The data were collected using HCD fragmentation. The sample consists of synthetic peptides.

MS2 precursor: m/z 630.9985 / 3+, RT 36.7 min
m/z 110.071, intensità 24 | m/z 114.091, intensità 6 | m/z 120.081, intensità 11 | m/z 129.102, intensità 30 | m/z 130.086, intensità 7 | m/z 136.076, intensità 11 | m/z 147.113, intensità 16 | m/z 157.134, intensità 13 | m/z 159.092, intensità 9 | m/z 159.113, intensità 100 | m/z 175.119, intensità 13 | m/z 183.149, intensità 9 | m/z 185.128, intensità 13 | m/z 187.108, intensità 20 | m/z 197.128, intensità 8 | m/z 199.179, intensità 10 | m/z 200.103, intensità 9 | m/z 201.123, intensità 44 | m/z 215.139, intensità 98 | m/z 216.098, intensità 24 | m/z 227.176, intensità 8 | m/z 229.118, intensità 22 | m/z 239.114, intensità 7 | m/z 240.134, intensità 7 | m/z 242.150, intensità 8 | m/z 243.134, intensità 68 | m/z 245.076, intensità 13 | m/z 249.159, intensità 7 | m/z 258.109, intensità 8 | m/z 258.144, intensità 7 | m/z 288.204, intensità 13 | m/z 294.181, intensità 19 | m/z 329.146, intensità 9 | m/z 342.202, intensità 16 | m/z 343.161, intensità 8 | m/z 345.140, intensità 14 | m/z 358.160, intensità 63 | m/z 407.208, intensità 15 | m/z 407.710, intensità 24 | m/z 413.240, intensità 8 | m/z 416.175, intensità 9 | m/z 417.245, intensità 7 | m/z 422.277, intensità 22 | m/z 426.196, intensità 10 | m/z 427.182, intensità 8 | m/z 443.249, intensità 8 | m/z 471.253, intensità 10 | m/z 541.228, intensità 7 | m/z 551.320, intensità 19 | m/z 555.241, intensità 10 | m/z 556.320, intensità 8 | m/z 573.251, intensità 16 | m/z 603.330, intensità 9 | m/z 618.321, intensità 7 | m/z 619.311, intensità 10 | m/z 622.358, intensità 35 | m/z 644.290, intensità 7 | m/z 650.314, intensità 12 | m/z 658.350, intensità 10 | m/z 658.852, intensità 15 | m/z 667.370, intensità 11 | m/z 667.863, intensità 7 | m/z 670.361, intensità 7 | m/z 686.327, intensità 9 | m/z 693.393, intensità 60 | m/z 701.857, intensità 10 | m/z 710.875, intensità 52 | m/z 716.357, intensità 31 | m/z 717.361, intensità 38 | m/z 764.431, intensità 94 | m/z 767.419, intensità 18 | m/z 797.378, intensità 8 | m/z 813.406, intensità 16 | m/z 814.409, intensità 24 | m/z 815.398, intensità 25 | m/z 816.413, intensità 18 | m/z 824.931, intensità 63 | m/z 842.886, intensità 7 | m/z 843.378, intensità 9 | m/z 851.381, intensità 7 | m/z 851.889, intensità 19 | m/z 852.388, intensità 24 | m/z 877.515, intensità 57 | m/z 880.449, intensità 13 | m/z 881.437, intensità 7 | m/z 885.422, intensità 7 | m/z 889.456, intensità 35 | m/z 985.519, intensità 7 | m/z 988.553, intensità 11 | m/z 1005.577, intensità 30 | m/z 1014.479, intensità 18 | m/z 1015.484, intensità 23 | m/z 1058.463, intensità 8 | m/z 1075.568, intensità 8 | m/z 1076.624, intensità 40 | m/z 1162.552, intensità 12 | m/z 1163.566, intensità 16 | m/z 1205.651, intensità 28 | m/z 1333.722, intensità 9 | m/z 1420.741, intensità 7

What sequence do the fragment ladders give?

Precursor m/z 630.9985 at 3+ works out to 1889.974 Da neutral mass.

The y series goes from the C-terminus, and its starting value is water plus a proton (19.018):
y1 147.113: +128.095 = K
y2 294.181: +147.068 = F
y3 422.277: +128.096 = K
y4 551.320: +129.043 = E
y5 622.358: +71.038 = A
y6 693.393: +71.035 = A
y7 764.431: +71.038 = A
y8 877.515: +113.084 = L/I
y9 1005.577: +128.062 = Q
y11 1205.651: +200.074 = a gap that may be A + E (this step gives no order)
y12 1333.722: +128.071 = Q
y13 1420.741: +87.019 = S
Between the last y ion and the whole peptide (MH+): 470.24 = a gap, not read here

Series: b; read from: N-terminus; start: a proton (1.007):
b2 243.134: +242.127 = a gap that may be E + L/I, or K + N (this step gives no order)
b3 358.160: +115.026 = D
b ion 1014.479: +656.319 = a gap, not read here

Joining the ladders at b 358.160 and y 1420.741: 113.09 = L/I

Combined: <gap 242.127>DLSQ<gap 200.074>QLAAAEKFK. These steps give only the mass of each gap. Leu and Ile weigh the same, so both are written L.

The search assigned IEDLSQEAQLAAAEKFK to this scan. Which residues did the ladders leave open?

242.127 = IE (calculated 242.127)
200.074 = EA (calculated 200.080)
Total: 1889.973 Da calculated, 1889.974 Da from the precursor.

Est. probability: 99%
What each peak is: [(215.139, "a2"), (764.431, "y7"), (243.134, "b2"), (824.931, "y15^2"), (358.160, "b3"), (693.393, "y6"), (877.515, "y8"), (710.875, "y13^2"), (201.123, "int LS"), (622.358, "y5"), (889.456, "y16^2"), (129.102, "y1-18"), (1005.577, "y9"), (1205.651, "y11"), (216.098, "int SQ"), (422.277, "y3"), (229.118, "int DL"), (551.320, "y4"), (294.181, "y2"), (1014.479, "b9"), (816.413, "y15-17^2"), (767.419, "y14^2"), (147.113, "y1"), (658.852, "y12-17^2"), (345.140, "int SQE"), (245.076, "int ED"), (157.134, "int LA-28"), (185.128, "int LA"), (880.449, "y16-18^2"), (988.553, "y9-17"), (120.081, "immonium F"), (658.350, "y12-18^2"), (416.175, "int SQEA"), (603.330, "y11^2"), (1333.722, "y12"), (329.146, "int QEA"), (200.103, "int AQ"), (258.109, "int QE"), (242.150, "int QL"), (343.161, "int AAAE"), (130.086, "y1-17"), (258.144, "int EK"), (1420.741, "y13"), (240.134, "int EK-18")]